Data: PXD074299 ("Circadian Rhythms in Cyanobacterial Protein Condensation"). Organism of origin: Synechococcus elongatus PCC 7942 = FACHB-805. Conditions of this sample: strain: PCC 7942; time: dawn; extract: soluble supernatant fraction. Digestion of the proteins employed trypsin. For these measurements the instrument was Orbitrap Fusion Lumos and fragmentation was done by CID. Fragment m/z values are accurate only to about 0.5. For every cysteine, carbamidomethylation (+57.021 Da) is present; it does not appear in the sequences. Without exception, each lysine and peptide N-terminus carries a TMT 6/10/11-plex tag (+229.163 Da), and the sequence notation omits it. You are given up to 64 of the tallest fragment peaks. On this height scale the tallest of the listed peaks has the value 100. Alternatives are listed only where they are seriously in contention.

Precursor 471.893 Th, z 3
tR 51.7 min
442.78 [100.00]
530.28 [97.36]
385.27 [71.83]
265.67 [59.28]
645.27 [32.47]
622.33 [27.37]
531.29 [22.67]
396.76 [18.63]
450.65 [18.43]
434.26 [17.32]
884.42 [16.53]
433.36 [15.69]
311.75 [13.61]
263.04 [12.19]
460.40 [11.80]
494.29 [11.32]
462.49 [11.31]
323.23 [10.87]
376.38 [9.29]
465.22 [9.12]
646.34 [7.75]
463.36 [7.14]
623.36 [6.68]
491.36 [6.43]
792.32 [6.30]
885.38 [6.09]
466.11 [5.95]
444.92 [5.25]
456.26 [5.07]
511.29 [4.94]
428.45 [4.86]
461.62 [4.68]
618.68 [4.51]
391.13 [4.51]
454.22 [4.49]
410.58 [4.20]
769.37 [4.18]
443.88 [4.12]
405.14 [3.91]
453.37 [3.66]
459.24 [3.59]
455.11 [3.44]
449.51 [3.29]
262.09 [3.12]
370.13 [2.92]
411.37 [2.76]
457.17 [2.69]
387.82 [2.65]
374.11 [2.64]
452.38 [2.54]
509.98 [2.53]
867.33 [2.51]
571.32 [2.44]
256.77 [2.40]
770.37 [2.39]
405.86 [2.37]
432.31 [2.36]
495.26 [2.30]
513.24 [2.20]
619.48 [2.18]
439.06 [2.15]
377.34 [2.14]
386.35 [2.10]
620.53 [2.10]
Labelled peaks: y(2) at 262.09, y(4) at 433.36, y(5) at 530.28, y(5)^2 at 265.67, y(6) at 645.27, y(6)^2 at 323.23, y(7) at 792.32, y(7)^2 at 396.76, b(2) at 494.29, b(3) at 622.33, b(3)^2 at 311.75, b(4) at 769.37, b(4)^2 at 385.27, b(5) at 884.42, b(5)^2 at 442.78, y(3) or b(4)-18^2 at 376.38, b(2) 13C at 495.26, y(5) 13C at 531.29, b(3) 13C at 623.36, y(6) 13C at 646.34, b(4) 13C at 770.37, b(5) 13C at 885.38
Potential peptides:
* TYQM[+15.9949]DPGNSR 0.99
Modifications: oxidation on M4 | Formula: C55[13C]4H93N16[15N]O21S | Theoretical neutral mass: 1412.6557 Da | Matched intensity: 72% | Backbone bonds with an ion: 6 of 9 | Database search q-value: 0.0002 | Taxon: Synechococcus elongatus | Order taken from the database: T1-Y2, G7-N8, S9-R10